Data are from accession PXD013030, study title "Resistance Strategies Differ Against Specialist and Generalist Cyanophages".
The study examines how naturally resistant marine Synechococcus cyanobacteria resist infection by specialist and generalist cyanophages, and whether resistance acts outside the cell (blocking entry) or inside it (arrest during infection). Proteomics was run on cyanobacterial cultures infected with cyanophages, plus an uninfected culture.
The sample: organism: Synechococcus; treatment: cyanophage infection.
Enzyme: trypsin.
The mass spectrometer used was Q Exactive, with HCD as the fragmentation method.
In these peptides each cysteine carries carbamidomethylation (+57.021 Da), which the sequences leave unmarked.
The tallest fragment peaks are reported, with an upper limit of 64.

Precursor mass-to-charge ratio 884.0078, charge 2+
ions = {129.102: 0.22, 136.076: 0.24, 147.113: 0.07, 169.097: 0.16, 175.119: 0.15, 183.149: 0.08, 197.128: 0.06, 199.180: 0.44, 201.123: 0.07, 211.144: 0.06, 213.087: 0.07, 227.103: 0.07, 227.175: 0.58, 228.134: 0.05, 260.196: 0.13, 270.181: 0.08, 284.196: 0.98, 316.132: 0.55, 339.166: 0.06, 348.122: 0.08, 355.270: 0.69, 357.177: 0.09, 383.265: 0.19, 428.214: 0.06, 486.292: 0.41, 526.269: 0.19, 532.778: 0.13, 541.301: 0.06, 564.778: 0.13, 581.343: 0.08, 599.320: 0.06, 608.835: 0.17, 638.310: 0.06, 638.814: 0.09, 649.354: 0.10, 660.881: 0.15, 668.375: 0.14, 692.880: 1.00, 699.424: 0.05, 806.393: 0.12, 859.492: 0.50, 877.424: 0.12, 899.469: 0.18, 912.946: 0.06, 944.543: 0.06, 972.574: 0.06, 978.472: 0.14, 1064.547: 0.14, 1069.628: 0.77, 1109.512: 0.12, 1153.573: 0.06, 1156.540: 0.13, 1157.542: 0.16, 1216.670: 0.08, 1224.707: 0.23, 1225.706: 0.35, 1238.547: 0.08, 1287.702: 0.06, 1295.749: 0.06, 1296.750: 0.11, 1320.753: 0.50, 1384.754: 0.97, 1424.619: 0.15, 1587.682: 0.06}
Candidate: LIGVPAM[+15.9949]PLPLYPELK (99%)
Modifications: oxidation on M7; Elemental formula: C85H139N17O21S; Mass error: -2.4 ppm; Bonds covered: 12 of 15; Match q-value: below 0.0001; Stretches of unproven order: P10-L11, P13-E14
Peaks accounted for:
ion	m/z
y1	147.11
y2	260.20
y4	486.29
y5	649.35
y7	859.49
y8	972.57
y9	1069.63
y10	1216.67
y10^2	608.84
y11	1287.70
y12	1384.75
y12^2	692.88
b2	227.18
b3	284.20
b4	383.27
y1-H2O	129.10
y12-CH4SO	1320.75
y12-CH4SO^2	660.88
a2	199.18
a4	355.27
internal-PA	169.10
internal-PL-CO	183.15
internal-VP	197.13
internal-PL	211.14
internal-PE	227.10
internal-IGV	270.18
internal-PAM[+15.9949]	316.13
internal-PAM[+15.9949]PL	526.27
Y immonium	136.08